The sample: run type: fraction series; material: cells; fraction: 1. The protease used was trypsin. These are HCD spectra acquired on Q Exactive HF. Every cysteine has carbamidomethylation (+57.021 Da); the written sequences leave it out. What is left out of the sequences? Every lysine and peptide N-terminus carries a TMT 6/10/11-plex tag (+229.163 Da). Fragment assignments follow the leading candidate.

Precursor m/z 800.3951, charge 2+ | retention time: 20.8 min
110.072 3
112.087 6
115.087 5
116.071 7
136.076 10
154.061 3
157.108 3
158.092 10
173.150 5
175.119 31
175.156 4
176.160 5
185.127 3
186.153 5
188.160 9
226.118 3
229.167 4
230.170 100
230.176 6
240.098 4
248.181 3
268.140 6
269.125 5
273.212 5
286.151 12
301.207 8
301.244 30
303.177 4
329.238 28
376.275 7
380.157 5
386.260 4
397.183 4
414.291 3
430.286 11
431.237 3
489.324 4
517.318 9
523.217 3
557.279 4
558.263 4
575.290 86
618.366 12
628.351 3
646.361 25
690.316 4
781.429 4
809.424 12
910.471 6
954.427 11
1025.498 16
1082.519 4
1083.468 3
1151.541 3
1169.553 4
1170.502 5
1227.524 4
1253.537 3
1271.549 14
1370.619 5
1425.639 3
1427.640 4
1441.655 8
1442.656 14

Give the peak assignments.
175.119: y1 | 303.177: y2 | 431.237: y3 | 575.290: y5 | 690.316: y6 | 954.427: y8 | 1083.468: y9 | 1170.502: y10 | 1271.549: y11 | 329.238: b1 | 430.286: b2 | 517.318: b3 | 646.361: b4 | 809.424: b5 | 910.471: b6 | 1025.498: b7 | 1082.519: b8 | 1169.553: b9 | 157.108: y1-H2O | 158.092: y1-NH3 | 286.151: y2-NH3 | 557.279: y5-H2O | 558.263: y5-NH3 | 1253.537: y11-H2O | 628.351: b4-H2O | 1151.541: b9-H2O | 301.244: a1 | 489.324: a3 | 618.366: a4 | 781.429: a5 | 112.087: R-NH3 immonium | 136.076: Y immonium | 230.170: whole tag

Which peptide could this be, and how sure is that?
1) VTSEYTDGSQQR (very high, 99%)

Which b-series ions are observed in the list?
b1, b2, b3, b4, b5, b6, b7, b8 and b9.

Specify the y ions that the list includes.
y1, y2, y3, y5, y6, y8, y9, y10 and y11.

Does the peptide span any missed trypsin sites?
It has none.